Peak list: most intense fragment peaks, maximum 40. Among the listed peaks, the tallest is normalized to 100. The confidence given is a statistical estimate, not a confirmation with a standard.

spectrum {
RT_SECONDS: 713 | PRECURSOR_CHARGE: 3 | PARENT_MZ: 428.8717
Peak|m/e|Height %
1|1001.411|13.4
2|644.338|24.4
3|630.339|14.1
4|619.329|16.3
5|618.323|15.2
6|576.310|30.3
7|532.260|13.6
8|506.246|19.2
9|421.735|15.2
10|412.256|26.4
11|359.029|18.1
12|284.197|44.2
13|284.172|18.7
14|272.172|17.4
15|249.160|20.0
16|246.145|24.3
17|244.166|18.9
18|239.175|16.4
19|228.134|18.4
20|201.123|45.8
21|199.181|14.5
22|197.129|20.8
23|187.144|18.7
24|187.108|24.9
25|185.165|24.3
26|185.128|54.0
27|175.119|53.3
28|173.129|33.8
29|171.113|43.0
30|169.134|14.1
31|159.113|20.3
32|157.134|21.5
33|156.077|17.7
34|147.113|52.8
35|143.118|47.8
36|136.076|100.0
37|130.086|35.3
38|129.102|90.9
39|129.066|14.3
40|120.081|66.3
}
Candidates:
- LGLGAENC(cam)ADHK	probable, 90%
Formula: C52H85N17O19S; Monoisotopic mass: 1283.5928 Da; Intensity explained: 33%; Bonds covered: 5 of 11; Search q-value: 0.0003; Precursor neutral mass: 1283.593 Da
Fragment annotation:
129.102  y1-H2O
130.086  y1-NH3
143.118  a2
147.113  y1
171.113  b2
228.134  internal GLG
284.172  y2
284.197  b3
412.256  b5
1001.411  y9

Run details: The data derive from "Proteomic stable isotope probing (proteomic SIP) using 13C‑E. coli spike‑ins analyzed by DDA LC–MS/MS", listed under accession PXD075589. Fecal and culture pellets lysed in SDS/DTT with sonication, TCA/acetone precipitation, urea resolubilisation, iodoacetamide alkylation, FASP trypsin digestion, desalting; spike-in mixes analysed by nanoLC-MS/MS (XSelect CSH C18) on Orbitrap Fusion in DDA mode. Enzymatic digestion was performed using trypsin. Run on Orbitrap Fusion, fragmented with HCD.